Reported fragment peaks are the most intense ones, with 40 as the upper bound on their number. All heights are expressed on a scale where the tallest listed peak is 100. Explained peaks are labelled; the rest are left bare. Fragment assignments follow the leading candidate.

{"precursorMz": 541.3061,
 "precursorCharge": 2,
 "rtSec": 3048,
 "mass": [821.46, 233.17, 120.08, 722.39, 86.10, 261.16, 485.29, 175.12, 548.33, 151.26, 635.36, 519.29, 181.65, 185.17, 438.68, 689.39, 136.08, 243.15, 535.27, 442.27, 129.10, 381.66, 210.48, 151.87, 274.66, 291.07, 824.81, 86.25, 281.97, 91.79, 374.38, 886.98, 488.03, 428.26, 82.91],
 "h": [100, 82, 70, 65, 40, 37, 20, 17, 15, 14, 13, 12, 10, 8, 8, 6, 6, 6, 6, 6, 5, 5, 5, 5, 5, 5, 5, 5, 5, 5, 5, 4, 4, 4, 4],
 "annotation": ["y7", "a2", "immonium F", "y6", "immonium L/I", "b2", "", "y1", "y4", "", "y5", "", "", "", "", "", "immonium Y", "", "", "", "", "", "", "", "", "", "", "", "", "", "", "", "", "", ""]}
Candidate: FLVSSPYIR
Match probability: 99%
Not ruled out: -
Chemical formula: C52H80N12O13 | Explained intensity: 73% | Cleavages seen: 5 of 8 | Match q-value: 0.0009 | Precursor neutral mass: 1080.598 Da

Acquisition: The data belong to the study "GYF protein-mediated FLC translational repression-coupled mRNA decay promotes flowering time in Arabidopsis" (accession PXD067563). This sample is of Arabidopsis thaliana origin. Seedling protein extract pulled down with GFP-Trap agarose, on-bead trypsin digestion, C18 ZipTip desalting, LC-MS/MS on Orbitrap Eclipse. Sample conditions: material: seedlings; time: 1 week old; genotype: gyf-1 complemented with pGYF1-GYF1-GFP; treatment: GFP-Trap pull-down; extract: GFP-Trap immunoprecipitate, on-bead digest. Protease used: trypsin. Precursors were fragmented using HCD; instrument: Orbitrap Eclipse.